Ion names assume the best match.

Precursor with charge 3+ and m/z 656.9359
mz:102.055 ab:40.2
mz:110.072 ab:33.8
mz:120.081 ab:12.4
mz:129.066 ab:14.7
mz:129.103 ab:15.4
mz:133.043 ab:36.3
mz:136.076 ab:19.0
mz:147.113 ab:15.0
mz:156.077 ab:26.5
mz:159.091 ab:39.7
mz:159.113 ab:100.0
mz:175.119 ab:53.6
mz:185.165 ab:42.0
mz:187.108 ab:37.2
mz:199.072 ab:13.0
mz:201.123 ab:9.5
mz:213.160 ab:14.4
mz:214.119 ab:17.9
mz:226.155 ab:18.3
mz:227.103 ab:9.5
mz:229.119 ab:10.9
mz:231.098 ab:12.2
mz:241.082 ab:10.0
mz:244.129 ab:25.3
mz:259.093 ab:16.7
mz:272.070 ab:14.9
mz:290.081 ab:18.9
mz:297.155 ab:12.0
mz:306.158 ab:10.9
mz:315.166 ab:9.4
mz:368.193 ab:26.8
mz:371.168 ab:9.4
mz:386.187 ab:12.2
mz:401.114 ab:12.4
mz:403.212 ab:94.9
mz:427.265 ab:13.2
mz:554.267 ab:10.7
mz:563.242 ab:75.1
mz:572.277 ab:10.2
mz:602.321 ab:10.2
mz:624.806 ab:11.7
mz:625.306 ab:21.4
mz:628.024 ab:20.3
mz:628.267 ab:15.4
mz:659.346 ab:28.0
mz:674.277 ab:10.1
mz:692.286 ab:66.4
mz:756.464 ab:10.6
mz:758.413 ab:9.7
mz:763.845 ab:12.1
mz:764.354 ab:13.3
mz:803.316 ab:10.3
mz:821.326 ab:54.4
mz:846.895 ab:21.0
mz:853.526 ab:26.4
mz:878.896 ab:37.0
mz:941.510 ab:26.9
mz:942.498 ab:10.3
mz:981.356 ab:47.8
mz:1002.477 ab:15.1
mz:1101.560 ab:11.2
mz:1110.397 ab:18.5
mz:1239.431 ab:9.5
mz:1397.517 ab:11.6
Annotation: [(175.119, "y1 +R"), (306.158, "y2 +M"), (403.212, "y3 +P"), (563.242, "y4 +C(+57.02)"), (692.286, "y5 +E"), (821.326, "y6 +E"), (981.356, "y7 +C(+57.02)"), (1110.397, "y8 +E"), (1397.517, "y11 +GTE"), (187.108, "b2 +SV"), (244.129, "b3 +G"), (315.166, "b4 +A"), (572.277, "b6 +AW"), (386.187, "y3-NH3"), (674.277, "y5-H2O"), (803.316, "y6-H2O"), (297.155, "b4-H2O"), (368.193, "b5-H2O"), (554.267, "b6-H2O"), (159.113, "a2"), (129.066, "GA internal"), (231.098, "TE internal"), (241.082, "EE-H2O internal"), (259.093, "EE internal"), (272.070, "EC(+57.02)-H2O internal"), (290.081, "EC(+57.02) internal"), (102.055, "imm(E)"), (133.043, "imm(C(cam))"), (159.091, "imm(W)")]
Potential peptides:
- SVGAAWGTEEC(+57.02)EEC(+57.02)PMR | confident, 99%
Chemical formula: C79H121N23O30S3
Calculated monoisotopic mass: 1967.7812 Da
Matched intensity: 60%
Cleavages seen: 12 of 16
Taxon: Homo sapiens
Precursor neutral mass: 1967.786 Da

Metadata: This sample is of Homo sapiens origin. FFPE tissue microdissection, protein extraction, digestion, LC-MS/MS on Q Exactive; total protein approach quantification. Sample conditions: material: colorectal tissue, microdissected cells (FFPE); clinical group: cancer. Method used for fragmentation: HCD.